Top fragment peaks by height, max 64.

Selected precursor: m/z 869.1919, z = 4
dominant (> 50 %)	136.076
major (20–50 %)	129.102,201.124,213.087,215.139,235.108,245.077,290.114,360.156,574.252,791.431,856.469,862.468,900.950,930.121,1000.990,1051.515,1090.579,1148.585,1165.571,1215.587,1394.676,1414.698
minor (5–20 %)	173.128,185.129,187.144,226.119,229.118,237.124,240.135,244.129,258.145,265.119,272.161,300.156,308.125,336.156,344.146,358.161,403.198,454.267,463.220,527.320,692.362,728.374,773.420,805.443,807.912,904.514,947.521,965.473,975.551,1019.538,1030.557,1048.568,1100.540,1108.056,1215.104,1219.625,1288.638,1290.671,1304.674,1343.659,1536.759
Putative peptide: VGTLTLTPDFVDITAEWSIAKDEDKTAAFYR (0.99)
PTMs: none | Molecular formula: C158H241N37O51 | Calculated mass: 3472.7402 Da | Measured neutral mass: 3472.738 Da | Order taken from the database: V1-T3, L4-T7, P8-D9, S18-I19, K21-D22, E23-D24, T26-R31
Interpreted peaks: {"129.102": "a2", "136.076": "imm. Y", "173.128": "int(SI-CO)", "185.129": "int(IA)", "187.144": "int(TL-CO)", "201.124": "int(SI)", "213.087": "int(PD)", "215.139": "int(TL)", "229.118": "int(DI)", "240.135": "b3-H2O", "244.129": "int(KD)", "245.077": "int(DE)", "258.145": "b3", "272.161": "int(GTL)", "360.156": "int(PDF)", "454.267": "b5-H2O", "574.252": "int(PDFVD)", "728.374": "y6", "807.912": "y14++", "856.469": "y7", "900.950": "y15++", "930.121": "y24+++", "965.473": "y16++", "1000.990": "y17++", "1051.515": "y18++", "1100.540": "y9", "1108.056": "y19++", "1165.571": "y20++", "1215.104": "y21++", "1288.638": "y22++", "1343.659": "y11", "1394.676": "y24++", "1414.698": "y12"}

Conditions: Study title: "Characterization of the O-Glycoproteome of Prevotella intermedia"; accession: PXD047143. Derived from Prevotella intermedia ATCC 25611 = DSM 20706. The proteins were cleaved with trypsin. Mass spectrometer used: Orbitrap Fusion Lumos.